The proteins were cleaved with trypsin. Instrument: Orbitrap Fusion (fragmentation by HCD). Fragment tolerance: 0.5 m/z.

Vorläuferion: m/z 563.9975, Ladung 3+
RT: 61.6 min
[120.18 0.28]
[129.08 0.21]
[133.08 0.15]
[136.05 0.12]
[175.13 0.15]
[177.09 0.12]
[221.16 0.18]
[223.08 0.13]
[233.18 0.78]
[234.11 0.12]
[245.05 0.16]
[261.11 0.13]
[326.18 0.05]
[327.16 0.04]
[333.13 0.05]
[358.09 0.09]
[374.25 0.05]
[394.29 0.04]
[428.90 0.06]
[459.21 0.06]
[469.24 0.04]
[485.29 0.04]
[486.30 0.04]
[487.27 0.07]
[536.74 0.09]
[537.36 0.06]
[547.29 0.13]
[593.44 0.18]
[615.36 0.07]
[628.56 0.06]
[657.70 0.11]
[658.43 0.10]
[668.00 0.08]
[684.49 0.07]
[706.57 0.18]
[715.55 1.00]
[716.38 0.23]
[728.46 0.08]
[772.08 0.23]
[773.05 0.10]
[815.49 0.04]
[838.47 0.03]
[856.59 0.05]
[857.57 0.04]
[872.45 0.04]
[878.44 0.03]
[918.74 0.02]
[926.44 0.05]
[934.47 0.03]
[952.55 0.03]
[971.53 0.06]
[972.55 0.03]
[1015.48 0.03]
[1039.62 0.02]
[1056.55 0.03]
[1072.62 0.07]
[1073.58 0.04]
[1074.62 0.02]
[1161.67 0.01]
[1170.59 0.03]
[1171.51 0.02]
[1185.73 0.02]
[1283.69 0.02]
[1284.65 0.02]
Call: FIDELTDKLKLNLK (99%)
Modifications: none; Molecular formula: C78H132N18O23; Error: -0.4 ppm; Explained intensity: 57%; Bond coverage: 10 of 13; Observed mass: 1688.971 Da; Residues the ladder does not order: K10-L11, N12-K14
Annotated peaks:
mz,ion
374.25,y3
615.36,y5
728.46,y6
856.59,y7
428.90,y7 2+
971.53,y8
1072.62,y9
536.74,y9 2+
1185.73,y10
657.70,y11 2+
715.55,y12 2+
772.08,y13 2+
261.11,b2
129.08,y1-H2O
469.24,y4-H2O
706.57,y12-H2O 2+
358.09,b3-H2O
233.18,a2
593.44,y10 2+ or b10-H2O 2+
120.18,immonium F
972.55,y8 isotope
1073.58,y9 isotope